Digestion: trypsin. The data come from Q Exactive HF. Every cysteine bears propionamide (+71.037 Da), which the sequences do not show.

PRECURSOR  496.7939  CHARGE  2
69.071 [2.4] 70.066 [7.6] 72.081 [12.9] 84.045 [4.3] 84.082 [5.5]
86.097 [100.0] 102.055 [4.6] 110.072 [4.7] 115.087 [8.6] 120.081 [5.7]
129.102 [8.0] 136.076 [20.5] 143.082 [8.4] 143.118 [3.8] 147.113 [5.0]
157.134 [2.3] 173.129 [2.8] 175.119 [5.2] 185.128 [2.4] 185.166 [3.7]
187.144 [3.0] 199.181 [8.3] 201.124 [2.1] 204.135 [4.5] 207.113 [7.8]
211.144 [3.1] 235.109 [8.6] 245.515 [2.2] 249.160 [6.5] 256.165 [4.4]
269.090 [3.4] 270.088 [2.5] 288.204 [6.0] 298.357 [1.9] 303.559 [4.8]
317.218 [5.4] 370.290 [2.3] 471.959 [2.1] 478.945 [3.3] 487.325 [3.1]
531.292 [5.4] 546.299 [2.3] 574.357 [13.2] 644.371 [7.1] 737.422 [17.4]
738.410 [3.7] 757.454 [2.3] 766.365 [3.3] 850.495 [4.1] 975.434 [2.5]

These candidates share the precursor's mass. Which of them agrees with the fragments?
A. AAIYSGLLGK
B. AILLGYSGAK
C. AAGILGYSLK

A; AAIYSGLLGK. The counts of b and y ions that match are 9 for A, 2 for B and 3 for C.

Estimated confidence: 99%
Fragment ions: 147.113 y1, 204.135 y2, 317.218 y3, 487.325 y5, 574.357 y6, 737.422 y7, 850.495 y8, 143.082 b2, 256.165 b3, 129.102 y1-H2O, 115.087 a2, 157.134 int(AI-CO), 185.128 int(AI), 84.082 imm K-NH3, 86.097 imm L/I, 136.076 imm Y